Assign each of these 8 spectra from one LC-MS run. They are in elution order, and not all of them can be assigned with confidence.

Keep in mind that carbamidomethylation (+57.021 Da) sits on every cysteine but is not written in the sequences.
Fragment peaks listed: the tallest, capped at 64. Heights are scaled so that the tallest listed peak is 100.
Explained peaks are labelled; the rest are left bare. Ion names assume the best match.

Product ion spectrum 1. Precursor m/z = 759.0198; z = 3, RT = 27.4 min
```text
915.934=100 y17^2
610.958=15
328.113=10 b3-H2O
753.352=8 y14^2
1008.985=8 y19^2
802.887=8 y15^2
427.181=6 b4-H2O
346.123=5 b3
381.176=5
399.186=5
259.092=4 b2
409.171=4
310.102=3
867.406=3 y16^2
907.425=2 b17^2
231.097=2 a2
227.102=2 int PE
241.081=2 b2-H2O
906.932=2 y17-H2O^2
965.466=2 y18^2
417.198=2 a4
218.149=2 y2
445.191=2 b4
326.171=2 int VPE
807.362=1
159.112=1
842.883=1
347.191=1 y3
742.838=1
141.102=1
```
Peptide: EESVPEVGSRPCVSTAQDEAK - good, 90%
Molecular formula: C92H151N27O38S; Error: -2.6 ppm; Measured neutral mass: 2274.038 Da

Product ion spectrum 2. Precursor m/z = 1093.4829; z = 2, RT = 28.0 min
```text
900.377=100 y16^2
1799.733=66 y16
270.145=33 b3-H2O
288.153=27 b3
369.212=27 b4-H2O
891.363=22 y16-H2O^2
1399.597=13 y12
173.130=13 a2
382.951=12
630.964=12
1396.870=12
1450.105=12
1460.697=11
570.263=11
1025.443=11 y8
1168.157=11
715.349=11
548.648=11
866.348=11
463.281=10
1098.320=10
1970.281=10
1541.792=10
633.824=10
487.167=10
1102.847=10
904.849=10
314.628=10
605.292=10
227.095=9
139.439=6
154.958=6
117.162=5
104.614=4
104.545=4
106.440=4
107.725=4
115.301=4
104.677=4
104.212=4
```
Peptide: SLSVPTDSGTTDVDYDEEQK - tentative, 60%
Measured neutral mass: 2184.951 Da

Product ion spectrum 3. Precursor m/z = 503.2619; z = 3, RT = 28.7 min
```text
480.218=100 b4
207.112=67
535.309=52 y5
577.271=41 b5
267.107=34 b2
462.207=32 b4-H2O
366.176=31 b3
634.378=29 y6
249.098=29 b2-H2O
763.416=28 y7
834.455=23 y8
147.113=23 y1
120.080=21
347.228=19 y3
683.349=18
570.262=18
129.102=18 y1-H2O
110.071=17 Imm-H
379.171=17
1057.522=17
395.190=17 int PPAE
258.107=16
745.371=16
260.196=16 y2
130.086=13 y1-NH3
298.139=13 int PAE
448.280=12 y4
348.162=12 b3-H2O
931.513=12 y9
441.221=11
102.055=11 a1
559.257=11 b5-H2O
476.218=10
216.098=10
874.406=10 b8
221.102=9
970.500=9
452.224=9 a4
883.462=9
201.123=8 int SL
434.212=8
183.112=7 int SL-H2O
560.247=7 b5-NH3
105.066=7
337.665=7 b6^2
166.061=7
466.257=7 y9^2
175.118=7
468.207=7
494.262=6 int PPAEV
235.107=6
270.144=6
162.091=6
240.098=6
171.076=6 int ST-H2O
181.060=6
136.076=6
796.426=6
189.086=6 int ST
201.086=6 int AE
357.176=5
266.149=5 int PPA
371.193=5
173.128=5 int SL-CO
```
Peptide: EHVNPPAEVSTSLK - firm, 99%
Molecular formula: C65H106N18O23; Error: -2.6 ppm; Measured neutral mass: 1506.764 Da

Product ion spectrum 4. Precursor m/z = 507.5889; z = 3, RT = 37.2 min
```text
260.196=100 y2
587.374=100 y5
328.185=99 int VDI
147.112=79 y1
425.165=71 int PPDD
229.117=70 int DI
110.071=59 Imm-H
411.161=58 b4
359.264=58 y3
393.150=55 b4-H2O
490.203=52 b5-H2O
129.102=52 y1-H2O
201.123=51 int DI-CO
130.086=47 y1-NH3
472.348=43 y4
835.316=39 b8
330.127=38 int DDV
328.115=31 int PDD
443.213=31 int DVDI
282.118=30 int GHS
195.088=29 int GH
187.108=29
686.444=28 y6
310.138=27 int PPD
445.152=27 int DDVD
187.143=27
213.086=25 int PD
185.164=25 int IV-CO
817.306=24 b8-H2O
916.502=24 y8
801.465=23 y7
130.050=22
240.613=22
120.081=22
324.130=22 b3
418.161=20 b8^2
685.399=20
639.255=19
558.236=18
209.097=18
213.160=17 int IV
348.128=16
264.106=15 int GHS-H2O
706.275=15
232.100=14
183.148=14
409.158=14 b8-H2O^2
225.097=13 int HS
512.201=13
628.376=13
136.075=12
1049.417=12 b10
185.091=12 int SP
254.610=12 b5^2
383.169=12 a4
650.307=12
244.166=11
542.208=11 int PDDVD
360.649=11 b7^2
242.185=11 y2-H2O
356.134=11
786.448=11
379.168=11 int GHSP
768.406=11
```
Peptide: EGHSPPDDVDIVIK - firm, 99%
Molecular formula: C66H105N17O24; Error: -4.6 ppm; Measured neutral mass: 1519.745 Da

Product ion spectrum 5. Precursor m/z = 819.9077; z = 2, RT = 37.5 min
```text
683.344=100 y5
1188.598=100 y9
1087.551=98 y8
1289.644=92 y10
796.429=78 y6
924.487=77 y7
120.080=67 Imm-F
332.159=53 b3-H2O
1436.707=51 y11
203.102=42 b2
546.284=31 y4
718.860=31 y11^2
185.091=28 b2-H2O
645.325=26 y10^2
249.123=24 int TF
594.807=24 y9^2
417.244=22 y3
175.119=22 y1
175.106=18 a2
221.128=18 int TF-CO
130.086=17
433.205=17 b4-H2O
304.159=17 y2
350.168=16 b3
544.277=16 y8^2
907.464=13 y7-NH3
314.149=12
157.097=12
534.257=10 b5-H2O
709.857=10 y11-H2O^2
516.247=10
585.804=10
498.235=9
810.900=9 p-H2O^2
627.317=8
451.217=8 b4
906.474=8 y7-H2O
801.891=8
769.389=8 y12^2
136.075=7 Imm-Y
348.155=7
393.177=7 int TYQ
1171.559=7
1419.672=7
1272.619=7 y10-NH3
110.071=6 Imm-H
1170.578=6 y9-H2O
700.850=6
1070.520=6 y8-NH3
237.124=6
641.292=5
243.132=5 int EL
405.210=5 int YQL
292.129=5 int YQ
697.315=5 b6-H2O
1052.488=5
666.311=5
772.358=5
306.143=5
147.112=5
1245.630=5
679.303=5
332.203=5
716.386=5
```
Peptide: TTFTTYQLHELER - firm, 99%
Molecular formula: C73H111N19O24; Error: -2.5 ppm; Measured neutral mass: 1637.801 Da

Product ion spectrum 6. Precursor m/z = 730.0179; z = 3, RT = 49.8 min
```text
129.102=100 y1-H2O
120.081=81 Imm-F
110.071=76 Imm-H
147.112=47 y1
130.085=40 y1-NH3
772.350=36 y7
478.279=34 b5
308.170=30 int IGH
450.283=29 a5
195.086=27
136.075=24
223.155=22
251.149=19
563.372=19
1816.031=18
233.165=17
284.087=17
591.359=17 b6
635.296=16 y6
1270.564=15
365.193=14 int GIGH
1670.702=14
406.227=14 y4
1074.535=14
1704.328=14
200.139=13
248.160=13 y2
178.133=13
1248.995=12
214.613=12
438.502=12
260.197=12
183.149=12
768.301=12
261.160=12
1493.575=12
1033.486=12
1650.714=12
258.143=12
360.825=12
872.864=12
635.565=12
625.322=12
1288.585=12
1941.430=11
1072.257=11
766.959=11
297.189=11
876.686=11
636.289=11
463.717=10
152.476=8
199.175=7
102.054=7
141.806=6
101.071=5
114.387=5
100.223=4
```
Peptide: LGIGHIFSTDNNFHNDASTK - good, 90%
Molecular formula: C95H142N28O32; Error: -1.2 ppm; Measured neutral mass: 2187.032 Da

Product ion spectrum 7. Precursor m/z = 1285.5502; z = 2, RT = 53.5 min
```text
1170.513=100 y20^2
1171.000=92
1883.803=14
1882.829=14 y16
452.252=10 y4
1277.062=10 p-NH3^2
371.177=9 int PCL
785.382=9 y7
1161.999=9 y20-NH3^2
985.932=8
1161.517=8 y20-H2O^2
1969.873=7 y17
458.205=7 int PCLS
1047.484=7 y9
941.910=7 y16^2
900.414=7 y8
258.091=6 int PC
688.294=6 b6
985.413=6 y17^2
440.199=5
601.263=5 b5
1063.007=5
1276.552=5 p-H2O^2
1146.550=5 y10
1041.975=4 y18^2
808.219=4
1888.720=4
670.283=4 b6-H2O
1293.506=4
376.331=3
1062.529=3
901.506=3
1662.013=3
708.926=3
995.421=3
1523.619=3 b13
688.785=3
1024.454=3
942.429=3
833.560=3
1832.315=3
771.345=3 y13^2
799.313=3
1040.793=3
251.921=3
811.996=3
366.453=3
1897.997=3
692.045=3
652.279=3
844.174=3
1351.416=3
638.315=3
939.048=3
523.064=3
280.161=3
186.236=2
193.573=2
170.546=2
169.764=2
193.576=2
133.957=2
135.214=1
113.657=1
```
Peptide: TEPCLSPEDEEHVFDAFDASFK - good, 90%
Molecular formula: C113H160N26O41S; Error: -3.8 ppm; Measured neutral mass: 2569.086 Da

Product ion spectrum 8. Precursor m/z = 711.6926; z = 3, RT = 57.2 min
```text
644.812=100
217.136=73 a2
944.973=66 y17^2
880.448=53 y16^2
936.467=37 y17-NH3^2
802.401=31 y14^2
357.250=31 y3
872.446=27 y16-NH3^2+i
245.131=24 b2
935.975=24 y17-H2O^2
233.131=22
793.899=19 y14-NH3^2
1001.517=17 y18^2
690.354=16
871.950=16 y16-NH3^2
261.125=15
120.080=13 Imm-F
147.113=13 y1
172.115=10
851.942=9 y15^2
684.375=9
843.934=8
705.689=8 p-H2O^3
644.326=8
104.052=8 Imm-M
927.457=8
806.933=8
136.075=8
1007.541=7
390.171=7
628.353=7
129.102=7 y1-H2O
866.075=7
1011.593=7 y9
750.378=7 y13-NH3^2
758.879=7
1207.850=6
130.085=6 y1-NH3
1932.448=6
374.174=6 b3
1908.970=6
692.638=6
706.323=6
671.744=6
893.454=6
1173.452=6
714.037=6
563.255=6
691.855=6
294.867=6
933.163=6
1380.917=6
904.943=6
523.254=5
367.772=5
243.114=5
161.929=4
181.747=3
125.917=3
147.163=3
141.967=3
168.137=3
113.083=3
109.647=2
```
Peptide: MLEGVSNEFDHFGISLPLK - firm, 99%
Molecular formula: C97H149N23O29S; Error: -2.5 ppm; Measured neutral mass: 2132.056 Da

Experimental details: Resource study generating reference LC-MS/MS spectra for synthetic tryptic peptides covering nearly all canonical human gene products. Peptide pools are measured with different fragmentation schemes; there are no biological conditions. Sample conditions: run type: standard. Note that fragmentation was by HCD. The sample consists of synthetic peptides.